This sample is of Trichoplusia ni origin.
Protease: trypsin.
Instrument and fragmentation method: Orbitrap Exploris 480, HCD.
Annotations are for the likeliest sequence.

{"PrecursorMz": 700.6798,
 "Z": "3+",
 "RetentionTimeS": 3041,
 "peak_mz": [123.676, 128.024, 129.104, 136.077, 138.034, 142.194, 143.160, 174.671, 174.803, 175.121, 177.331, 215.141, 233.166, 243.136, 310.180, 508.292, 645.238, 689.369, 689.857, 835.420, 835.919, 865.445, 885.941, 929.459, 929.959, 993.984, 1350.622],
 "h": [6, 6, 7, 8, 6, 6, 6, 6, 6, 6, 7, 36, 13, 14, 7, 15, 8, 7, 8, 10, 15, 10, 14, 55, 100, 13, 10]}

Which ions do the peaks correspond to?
[(929.959, "y15 2+ isotope"), (929.459, "y15 2+"), (215.141, "a2"), (835.919, "y13 2+ isotope"), (508.292, "y4"), (243.136, "b2"), (885.941, "y14 2+"), (993.984, "y16 2+"), (865.445, "y7"), (835.420, "y13 2+"), (136.077, "imm. Y"), (689.369, "y11 2+"), (175.121, "y1")]

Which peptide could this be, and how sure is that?
LESTYEIRQDIEDAVYR
ID confidence: 0.99

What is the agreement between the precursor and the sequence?
theoretical_mz=700.6796; error=+0.2 ppm.

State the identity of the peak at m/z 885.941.
What appears at m/z 885.941 is y14 2+, namely the last 14 residues (TYEIRQDIEDAVYR), charge 2+.

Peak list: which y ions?
y1, y4, y7, y11, y13, y14, y15 and y16.

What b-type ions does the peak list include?
b2.